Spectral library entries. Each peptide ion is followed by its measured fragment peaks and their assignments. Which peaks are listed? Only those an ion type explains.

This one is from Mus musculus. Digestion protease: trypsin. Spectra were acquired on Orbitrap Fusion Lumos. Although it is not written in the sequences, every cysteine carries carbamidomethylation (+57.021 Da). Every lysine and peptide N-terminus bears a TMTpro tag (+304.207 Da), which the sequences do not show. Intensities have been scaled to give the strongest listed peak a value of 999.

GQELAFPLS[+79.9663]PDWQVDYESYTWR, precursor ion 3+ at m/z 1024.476
120.080, int 516 immonium F;
136.075, int 112 immonium Y;
158.092, int 41 y1-NH3;
159.091, int 182 immonium W;
175.119, int 189 y1;
213.087, int 69 internal PD;
305.214, int 113 cleaved tag;
315.145, int 71 internal WQ;
361.198, int 83 y2;
362.235, int 91 b1;
378.142, int 104 internal PLS[+79.9663];
462.246, int 44 y3;
490.294, int 114 b2;
527.226, int 54 internal PDWQ;
590.223, int 61 internal PLS[+79.9663]PD;
591.342, int 93 a3;
619.336, int 582 b3;
625.308, int 57 y4;
704.426, int 70 a4;
712.341, int 224 y5;
732.420, int 575 b4;
775.461, int 75 a5;
803.458, int 999 b5;
841.383, int 133 y6;
922.531, int 123 a6;
950.526, int 478 b6;
1004.446, int 464 y7;
1119.473, int 426 y8;
1218.542, int 458 y9;
1329.576, int 54 y10-NH3;
1346.601, int 186 y10;
1532.677, int 169 y11;
1744.762, int 60 y13
Assignment confidence: 99%

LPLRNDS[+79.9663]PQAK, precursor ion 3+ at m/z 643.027
305.214, int 170 cleaved tag;
390.303, int 96 a1;
392.771, int 53 b4 2+;
418.298, int 344 b1;
451.320, int 251 y1;
522.356, int 202 y2;
590.343, int 75 b8-H3PO4 2+;
628.434, int 59 b3;
650.415, int 47 y3;
747.467, int 445 y4;
816.489, int 73 y5-H3PO4;
898.578, int 71 b5;
1013.605, int 442 b6;
1082.626, int 999 b7-H3PO4;
1307.737, int 57 b9-H3PO4;
1378.771, int 47 b10-H3PO4;
1411.795, int 141 y10-H3PO4;
1927.059, int 145 precursor
Assignment confidence: 99%